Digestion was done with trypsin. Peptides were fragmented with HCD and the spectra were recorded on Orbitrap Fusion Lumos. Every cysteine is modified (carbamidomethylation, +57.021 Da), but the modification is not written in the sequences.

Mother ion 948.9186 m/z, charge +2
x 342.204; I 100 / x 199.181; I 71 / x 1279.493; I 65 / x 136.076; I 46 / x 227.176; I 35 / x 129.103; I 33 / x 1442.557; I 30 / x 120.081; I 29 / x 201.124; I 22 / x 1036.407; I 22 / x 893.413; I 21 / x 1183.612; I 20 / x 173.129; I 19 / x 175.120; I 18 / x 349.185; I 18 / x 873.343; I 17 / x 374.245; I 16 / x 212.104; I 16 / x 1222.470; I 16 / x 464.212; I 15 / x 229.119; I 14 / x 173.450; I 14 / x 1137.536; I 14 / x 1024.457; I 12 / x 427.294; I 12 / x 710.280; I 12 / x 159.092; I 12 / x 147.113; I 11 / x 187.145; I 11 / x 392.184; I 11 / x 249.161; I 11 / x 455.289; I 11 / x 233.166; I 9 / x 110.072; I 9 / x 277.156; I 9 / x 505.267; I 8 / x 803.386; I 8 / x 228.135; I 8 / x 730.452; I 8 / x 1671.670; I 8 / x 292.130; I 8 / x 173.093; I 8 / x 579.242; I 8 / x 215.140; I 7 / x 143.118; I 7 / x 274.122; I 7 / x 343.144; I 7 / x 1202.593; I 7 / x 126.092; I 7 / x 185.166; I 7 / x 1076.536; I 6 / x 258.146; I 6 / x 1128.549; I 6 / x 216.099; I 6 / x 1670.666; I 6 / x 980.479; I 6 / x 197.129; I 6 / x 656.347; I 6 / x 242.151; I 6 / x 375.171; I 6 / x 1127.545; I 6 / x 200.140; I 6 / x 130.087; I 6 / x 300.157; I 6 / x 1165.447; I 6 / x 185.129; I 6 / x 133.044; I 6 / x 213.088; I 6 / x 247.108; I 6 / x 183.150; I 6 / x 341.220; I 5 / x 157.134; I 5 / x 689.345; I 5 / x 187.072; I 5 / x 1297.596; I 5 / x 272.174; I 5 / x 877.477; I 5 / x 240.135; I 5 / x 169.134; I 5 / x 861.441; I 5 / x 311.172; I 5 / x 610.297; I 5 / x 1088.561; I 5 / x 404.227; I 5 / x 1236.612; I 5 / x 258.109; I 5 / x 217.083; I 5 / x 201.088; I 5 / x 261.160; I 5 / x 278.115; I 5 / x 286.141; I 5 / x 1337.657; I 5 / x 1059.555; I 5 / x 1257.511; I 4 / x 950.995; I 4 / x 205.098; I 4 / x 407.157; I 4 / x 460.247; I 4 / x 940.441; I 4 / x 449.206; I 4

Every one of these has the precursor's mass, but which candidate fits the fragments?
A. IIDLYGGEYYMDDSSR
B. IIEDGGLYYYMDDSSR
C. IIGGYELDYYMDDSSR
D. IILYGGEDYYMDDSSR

A, IIDLYGGEYYMDDSSR.

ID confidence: confident
Assigned peaks:
342.204 → b3
199.181 → a2
1279.493 → y11
136.076 → immonium Y
227.176 → b2
1442.557 → y12
201.124 → int(ID-CO)
1036.407 → y8
175.120 → y1
349.185 → y3
873.343 → y7
1222.470 → y10
464.212 → y4
229.119 → int(ID)
427.294 → a4
710.280 → y6
392.184 → int(DLY)
249.161 → int(LY-CO)
455.289 → b4
277.156 → int(LY)
505.267 → int(IDLY)
1671.670 → y14 isotope
579.242 → y5
1670.666 → y14
1165.447 → y9
187.072 → int(GE)
861.441 → b8
278.115 → int(YGG)
407.157 → int(YGGE)
449.206 → int(DLYG)